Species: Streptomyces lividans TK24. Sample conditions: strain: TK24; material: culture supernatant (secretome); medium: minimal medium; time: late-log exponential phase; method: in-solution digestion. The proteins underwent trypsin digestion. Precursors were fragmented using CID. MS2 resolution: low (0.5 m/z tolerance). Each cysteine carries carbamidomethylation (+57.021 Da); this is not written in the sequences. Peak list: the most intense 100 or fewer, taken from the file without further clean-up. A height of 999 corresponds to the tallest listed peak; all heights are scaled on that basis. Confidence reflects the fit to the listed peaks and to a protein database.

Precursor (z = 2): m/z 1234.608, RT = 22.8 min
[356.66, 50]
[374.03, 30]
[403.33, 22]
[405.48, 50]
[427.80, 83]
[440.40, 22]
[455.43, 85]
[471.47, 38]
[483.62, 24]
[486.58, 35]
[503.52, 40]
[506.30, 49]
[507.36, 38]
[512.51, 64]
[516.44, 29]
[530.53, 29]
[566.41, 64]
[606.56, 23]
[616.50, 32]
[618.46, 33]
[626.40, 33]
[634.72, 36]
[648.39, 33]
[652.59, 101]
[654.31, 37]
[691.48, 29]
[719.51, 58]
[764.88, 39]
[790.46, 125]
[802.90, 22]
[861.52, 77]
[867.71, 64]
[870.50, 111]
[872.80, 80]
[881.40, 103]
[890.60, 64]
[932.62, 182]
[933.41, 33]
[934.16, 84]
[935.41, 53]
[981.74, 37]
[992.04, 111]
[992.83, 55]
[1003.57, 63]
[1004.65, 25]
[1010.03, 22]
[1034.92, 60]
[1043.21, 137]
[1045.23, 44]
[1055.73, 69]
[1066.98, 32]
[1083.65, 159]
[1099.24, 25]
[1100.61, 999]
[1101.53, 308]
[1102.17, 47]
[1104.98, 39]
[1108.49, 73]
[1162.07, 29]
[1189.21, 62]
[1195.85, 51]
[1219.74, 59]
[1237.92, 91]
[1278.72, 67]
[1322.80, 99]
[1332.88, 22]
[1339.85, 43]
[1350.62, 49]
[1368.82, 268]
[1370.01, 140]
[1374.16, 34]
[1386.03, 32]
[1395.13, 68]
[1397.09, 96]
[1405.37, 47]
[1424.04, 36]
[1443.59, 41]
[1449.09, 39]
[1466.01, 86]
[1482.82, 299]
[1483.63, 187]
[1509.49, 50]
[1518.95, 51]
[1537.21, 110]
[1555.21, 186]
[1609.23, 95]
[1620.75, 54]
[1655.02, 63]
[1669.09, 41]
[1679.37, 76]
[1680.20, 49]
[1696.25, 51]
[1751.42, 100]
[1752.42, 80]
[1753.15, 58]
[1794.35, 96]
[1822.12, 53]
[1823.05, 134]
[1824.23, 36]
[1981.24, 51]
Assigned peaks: 648.39 (y5+) | 719.51 (y6+) | 790.46 (y7+) | 861.52 (y8+) | 932.62 (y9+) | 1003.57 (y10+) | 1100.61 (y11+) | 1237.92 (y12+) | 1482.82 (y15+) | 1655.02 (y17+) | 1823.05 (y19+) | 992.04 (y20++) | 1099.24 (y22++) | 486.58 (b5+) | 1368.82 (b14+) | 1466.01 (b15+) | 1981.24 (b21+) | 471.47 (y4-NH3+) | 1083.65 (y11-NH3+) | 1219.74 (y12-H2O+) | 1055.73 (b11-H2O+) | 1518.95 (b16-H2O+) | 618.46 (a6+) | 1004.65 (y10+ isotope) | 1101.53 (y11+ isotope) | 1370.01 (b14+ isotope) | 1483.63 (y15+ isotope) | 1824.23 (y19+ isotope)
Call: AVTLTCAPTASGTHPAAAAACAELR
Assignment confidence: 99%
Alternative assignments: none close
Modified residues: only the fixed ones | Molecular formula: C102H170N32O35S2 | Calculated mass: 2467.1948 Da | Matched intensity: 48% | Cleavages seen: 14 of 24 | From protein: Protease inhibitor (sti1, P61153) | Species: Streptomyces lividans